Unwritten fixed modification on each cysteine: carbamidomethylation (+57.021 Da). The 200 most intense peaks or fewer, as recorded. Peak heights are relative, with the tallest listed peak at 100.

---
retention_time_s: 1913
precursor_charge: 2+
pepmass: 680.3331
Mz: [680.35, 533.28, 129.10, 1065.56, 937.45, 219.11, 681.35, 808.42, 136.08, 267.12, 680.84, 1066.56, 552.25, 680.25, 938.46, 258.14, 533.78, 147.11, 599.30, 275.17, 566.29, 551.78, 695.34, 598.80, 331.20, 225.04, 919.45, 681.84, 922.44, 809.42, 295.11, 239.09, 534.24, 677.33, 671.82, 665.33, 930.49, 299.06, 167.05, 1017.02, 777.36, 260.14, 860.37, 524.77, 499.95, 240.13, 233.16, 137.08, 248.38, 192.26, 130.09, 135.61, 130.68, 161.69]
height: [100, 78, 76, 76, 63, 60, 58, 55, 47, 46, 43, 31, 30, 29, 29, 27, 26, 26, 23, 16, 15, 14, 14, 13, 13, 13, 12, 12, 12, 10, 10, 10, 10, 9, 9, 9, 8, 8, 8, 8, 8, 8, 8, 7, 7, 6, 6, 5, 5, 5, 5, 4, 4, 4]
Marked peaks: 129.10 = y1-H2O+, 130.09 = y1-NH3+, 136.08 = Y immonium, 137.08 = Y immonium 13C, 147.11 = y1+, 258.14 = y2-NH3+, 260.14 = int. MK, 267.12 = a2+, 275.17 = y2+, 295.11 = b2+, 524.77 = y8-NH3++, 533.28 = y8++, 533.78 = y8++ 13C, 534.24 = b4-H2O+, 552.25 = b4+, 566.29 = y4+, 598.80 = y9++, 665.33 = b5+, 671.82 = parent-NH3++, 677.33 = y5-H2O+, 695.34 = y5+, 777.36 = b6-NH3+, 808.42 = y6+, 809.42 = y6+ 13C, 919.45 = y7-H2O+, 922.44 = b7+, 937.45 = y7+, 938.46 = y7+ 13C, 1065.56 = y8+, 1066.56 = y8+ 13C
Proposed peptide: YMKELEQYQK
ID confidence: 99%
Calculated monoisotopic mass: 1358.6540 Da | Precursor mass error: -1.8 ppm | Share of listed intensity explained: 63% | Bond coverage: 9 of 9 | Measured neutral mass: 1358.652 Da

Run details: The material is from Homo sapiens. Digestion protease: trypsin. Fragmentation = HCD.